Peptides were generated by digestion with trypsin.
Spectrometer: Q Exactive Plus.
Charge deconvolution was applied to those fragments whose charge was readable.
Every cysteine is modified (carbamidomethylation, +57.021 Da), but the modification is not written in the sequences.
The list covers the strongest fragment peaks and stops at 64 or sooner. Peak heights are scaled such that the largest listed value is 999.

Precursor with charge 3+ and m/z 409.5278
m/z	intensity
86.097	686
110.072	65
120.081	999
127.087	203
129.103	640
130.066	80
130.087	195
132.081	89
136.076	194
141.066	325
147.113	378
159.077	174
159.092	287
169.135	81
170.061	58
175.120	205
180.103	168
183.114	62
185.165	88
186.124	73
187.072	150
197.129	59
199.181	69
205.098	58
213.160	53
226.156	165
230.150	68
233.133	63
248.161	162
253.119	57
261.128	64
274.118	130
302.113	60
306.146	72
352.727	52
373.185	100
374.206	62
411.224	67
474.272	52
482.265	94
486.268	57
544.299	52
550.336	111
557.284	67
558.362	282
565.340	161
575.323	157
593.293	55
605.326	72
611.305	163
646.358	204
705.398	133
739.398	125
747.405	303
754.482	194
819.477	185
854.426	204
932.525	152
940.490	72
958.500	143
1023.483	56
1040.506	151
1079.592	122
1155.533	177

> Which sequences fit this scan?
ADWDKEAYTK
Conf.: 99%

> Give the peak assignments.
129.103 (y1-18), 130.087 (y1-17), 136.076 (Y immonium), 147.113 (y1), 159.077 (a2), 159.092 (W immonium), 187.072 (b2), 230.150 (y2-18), 248.161 (y2), 411.224 (y3), 482.265 (y4), 593.293 (y5-18), 611.305 (y5), 739.398 (y6), 854.426 (y7), 1023.483 (y8-17), 1040.506 (y8), 1155.533 (y9)

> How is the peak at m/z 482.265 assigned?
The ion y4 accounts for m/z 482.265: the last 4 residues (AYTK), charge 1+.

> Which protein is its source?
Glucose-6-phosphate 1-dehydrogenase (zwf, A0A7H8UFQ9), residues 51 to 60.

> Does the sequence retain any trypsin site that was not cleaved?
The sequence shows 1: after K5.

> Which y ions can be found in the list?
y1, y2, y3, y4, y5, y6, y7, y8 and y9.